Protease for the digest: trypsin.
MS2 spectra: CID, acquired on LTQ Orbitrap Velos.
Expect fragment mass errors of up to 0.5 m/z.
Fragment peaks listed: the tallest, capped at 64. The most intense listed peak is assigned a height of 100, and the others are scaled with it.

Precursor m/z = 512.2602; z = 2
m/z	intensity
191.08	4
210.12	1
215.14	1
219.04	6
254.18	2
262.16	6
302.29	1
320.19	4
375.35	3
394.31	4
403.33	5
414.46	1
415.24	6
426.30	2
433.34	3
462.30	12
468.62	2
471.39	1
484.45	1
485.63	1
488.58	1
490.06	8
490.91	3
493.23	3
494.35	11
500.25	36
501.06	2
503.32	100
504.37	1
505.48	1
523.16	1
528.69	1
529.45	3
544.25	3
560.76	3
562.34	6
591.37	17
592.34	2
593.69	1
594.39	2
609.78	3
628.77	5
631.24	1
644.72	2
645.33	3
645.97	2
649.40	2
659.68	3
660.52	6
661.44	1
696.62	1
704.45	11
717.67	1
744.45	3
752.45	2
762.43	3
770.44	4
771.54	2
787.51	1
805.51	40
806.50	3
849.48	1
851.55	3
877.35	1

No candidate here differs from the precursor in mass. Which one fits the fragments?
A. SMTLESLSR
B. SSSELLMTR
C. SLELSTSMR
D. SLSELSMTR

A, which is SMTLESLSR.

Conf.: confident, 99%
Ion assignments:
ion	m/z
y2	262.16
y3	375.35
y4	462.30
y5	591.37
y6	704.45
y7	805.51
y7²⁺	403.33
b2	219.04
b3	320.19
b4	433.34
b5	562.34
b6	649.40
b7	762.43
b4-H2O	415.24
b5-H2O	544.25
b7-H2O	744.45
a2	191.08
prec-H2O²⁺	503.32
y5 iso1	592.34
y7 iso1	806.50